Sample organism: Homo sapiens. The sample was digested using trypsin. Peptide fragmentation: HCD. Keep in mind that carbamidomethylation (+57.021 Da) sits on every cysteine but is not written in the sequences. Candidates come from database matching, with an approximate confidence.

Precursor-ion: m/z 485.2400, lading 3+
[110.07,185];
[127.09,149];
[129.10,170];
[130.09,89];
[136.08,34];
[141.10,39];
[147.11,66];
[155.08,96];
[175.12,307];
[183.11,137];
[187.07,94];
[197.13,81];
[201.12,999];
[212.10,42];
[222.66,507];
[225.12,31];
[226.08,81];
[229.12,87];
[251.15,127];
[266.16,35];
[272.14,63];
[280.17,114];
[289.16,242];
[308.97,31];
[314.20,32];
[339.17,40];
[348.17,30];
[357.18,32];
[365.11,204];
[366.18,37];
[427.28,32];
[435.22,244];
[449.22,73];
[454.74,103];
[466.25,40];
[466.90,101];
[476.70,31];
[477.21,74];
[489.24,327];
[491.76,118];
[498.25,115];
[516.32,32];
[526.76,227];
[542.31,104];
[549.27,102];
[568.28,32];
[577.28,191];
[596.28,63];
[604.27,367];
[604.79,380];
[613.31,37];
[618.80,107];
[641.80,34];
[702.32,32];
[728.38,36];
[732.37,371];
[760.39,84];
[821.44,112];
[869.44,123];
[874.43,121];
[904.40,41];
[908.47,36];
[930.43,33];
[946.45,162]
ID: DLQDLHKDAENR (prob. 99%)
Modifications: none; Chemical formula: C59H96N20O23; Calculated monoisotopic mass: 1452.6957 Da; Share of listed intensity explained: 52%; Bonds covered: 9 of 11; Protein match: Collectin-12 (COLEC12, Q5KU26); Position in protein: 313-324; Species: Homo sapiens
Peaks accounted for:
[110.07,185] (immonium H);
[127.09,149] (?);
[129.10,170] (?);
[130.09,89] (?);
[136.08,34] (?);
[141.10,39] (?);
[147.11,66] (?);
[155.08,96] (?);
[175.12,307] (y1+);
[183.11,137] (?);
[187.07,94] (internal DA);
[197.13,81] (?);
[201.12,999] (a2+);
[212.10,42] (?);
[222.66,507] (?);
[225.12,31] (?);
[226.08,81] (?);
[229.12,87] (b2+);
[251.15,127] (internal LH);
[266.16,35] (internal HK);
[272.14,63] (y2-NH3+);
[280.17,114] (?);
[289.16,242] (y2+);
[308.97,31] (?);
[314.20,32] (?);
[339.17,40] (b3-H2O+);
[348.17,30] (?);
[357.18,32] (b3+);
[365.11,204] (?);
[366.18,37] (internal DLH);
[427.28,32] (?);
[435.22,244] (y7++);
[449.22,73] (?);
[454.74,103] (?);
[466.25,40] (?);
[466.90,101] (?);
[476.70,31] (?);
[477.21,74] (?);
[489.24,327] (y4+);
[491.76,118] (y8++);
[498.25,115] (?);
[516.32,32] (?);
[526.76,227] (?);
[542.31,104] (?);
[549.27,102] (y9++);
[568.28,32] (?);
[577.28,191] (?);
[596.28,63] (?);
[604.27,367] (y5+);
[604.79,380] (y10-NH3++);
[613.31,37] (y10++);
[618.80,107] (?);
[641.80,34] (?);
[702.32,32] (?);
[728.38,36] (?);
[732.37,371] (y6+);
[760.39,84] (?);
[821.44,112] (?);
[869.44,123] (y7+);
[874.43,121] (?);
[904.40,41] (?);
[908.47,36] (?);
[930.43,33] (?);
[946.45,162] (?)